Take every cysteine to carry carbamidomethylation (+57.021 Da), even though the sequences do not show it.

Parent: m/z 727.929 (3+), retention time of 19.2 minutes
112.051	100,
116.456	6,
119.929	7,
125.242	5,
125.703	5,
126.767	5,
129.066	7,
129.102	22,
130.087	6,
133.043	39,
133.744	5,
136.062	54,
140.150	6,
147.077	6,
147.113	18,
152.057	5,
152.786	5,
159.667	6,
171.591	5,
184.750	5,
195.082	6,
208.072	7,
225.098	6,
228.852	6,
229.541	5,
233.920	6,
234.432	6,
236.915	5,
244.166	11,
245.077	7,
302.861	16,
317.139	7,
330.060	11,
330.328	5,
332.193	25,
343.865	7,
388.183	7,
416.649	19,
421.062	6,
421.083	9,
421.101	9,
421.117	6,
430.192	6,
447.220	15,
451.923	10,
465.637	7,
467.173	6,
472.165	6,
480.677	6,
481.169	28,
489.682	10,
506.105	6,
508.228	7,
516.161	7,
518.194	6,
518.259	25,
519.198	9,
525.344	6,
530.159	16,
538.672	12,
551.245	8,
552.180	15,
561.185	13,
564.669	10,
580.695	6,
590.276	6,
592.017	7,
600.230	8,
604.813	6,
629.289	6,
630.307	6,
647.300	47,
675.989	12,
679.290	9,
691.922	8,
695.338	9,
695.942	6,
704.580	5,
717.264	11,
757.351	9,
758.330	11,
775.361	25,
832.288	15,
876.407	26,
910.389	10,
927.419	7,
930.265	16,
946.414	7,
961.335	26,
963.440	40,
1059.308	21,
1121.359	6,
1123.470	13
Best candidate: CRS[+79.9663]DSEDECSTQEADGQK - 0.70 / CRSDS[+79.9663]EDECSTQEADGQK - 0.30
Labelled peaks (first sequence):
147.113  y1
332.193  y3
447.220  y4
518.259  y5
647.300  y6
775.361  y7
388.183  y7^2
876.407  y8
963.440  y9
1123.470  y10
317.139  b2
930.265  b7
465.637  b7^2
1059.308  b8
530.159  b8^2
129.102  y1-H2O
130.087  y1-NH3
430.192  y4-NH3
629.289  y6-H2O
757.351  y7-H2O
758.330  y7-NH3
946.414  y9-NH3
717.264  b6-H3PO4
832.288  b7-H3PO4
416.649  b7-H3PO4^2
961.335  b8-H3PO4
481.169  b8-H3PO4^2
1121.359  b9-H3PO4
561.185  b9-H3PO4^2
133.043  a1
245.077  ED internal

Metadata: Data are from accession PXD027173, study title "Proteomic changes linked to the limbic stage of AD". Taxon: Homo sapiens. Experimental condition: material: brain tissue, entorhinal cortex; clinical group: Alzheimer's disease (Braak stage III-IV); extract: Fe(III)-IMAC phosphopeptide enrichment. Enzyme: trypsin. Note that the data were acquired on Q Exactive HF with HCD fragmentation.